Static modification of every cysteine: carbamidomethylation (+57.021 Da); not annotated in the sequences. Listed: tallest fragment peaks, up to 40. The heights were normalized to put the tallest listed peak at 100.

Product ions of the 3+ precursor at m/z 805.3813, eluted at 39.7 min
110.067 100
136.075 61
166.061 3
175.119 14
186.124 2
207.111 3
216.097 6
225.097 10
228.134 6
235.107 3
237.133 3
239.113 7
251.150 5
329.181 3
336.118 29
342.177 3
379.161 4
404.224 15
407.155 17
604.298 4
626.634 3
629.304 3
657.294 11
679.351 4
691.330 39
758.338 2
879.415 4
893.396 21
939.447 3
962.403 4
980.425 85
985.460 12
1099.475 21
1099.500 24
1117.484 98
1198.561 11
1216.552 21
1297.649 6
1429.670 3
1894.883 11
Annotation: y1 +R 175.119, y4 +SAA 404.224, y6 +AE 604.298, y7 +S 691.330, y9 +SD 893.396, y10 +S 980.425, y11 +H 1117.484, y12 +V 1216.552, y14 +NV 1429.670, y17++ +TNI 879.415, y18 +H 1894.883, b3 +GDY 336.118, b4 +A 407.155, b6 +LH 657.294, b7 +T 758.338, b9 +NI 985.460, b10 +N 1099.500, b12 +VV 1297.649, y10-H2O 962.403, y11-H2O 1099.475, y12-H2O 1198.561, y18-NH3++ 939.447, a4 379.161, a6 629.304, int(YA-CO) 207.111, int(TN) 216.097, int(HS) 225.097, int(NI) 228.134, int(YA) 235.107, int(VH) 237.133, int(HT) 239.113, int(LH) 251.150, int(TNI) 329.181, int(NIN) 342.177, Y immonium 136.075
Likeliest peptide: GDYALHTNINVVHSSDSAESAAR, probability 0.99
Mass error: -1.6 ppm
Matched intensity: 84%
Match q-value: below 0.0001

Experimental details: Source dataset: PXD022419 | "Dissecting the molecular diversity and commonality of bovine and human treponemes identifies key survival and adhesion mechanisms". Enzyme: trypsin. Measurements were performed with Q Exactive as the instrument.